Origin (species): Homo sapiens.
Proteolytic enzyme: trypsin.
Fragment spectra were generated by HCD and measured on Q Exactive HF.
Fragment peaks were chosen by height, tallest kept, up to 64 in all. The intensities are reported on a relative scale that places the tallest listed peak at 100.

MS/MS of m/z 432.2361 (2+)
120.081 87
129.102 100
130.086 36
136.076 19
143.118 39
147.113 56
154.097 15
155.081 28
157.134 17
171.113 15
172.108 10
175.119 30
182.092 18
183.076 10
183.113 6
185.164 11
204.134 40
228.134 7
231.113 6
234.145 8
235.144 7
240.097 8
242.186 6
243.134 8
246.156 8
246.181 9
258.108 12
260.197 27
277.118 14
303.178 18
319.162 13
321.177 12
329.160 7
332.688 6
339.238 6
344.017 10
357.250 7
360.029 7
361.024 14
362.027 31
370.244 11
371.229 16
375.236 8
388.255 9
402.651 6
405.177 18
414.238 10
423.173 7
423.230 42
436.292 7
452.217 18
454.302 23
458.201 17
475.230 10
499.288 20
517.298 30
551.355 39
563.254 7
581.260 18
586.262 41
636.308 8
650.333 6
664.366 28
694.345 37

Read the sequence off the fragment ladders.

For precursor m/z 432.2361 and charge 2+: neutral mass 862.458 Da.

y series read C-terminus first; origin at water plus a proton (19.018):
y1 147.113: +128.095 = K
y2 260.197: +113.084 = L/I
y3 388.255: +128.058 = Q
y4 517.298: +129.043 = E
y5 664.366: +147.068 = F
Beyond the last y ion, up to the whole peptide (MH+): 199.10 = a gap that may be A + Q (this step gives no order)

Partial sequence: [gap 199.10]FEQLK. Any L could be I.

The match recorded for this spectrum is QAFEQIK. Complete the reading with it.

199.10: QA, 199.096 by calculation
Calculated mass 862.455 Da; observed 862.458 Da.

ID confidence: 99%
Assigned peaks:
| m/z | ion |
|---|---|
| 147.113 | y1 |
| 260.197 | y2 |
| 388.255 | y3 |
| 517.298 | y4 |
| 664.366 | y5 |
| 332.688 | y5^2+ |
| 129.102 | y1-H2O |
| 130.086 | y1-NH3 |
| 242.186 | y2-H2O |
| 370.244 | y3-H2O |
| 371.229 | y3-NH3 |
| 499.288 | y4-H2O |
| 182.092 | b2-H2O |
| 183.076 | b2-NH3 |
| 329.160 | b3-H2O |
| 458.201 | b4-H2O |
| 586.262 | b5-H2O |
| 172.108 | a2 |
| 423.230 | p-H2O^2+ |
| 405.177 | internal FEQ |
| 120.081 | imm F |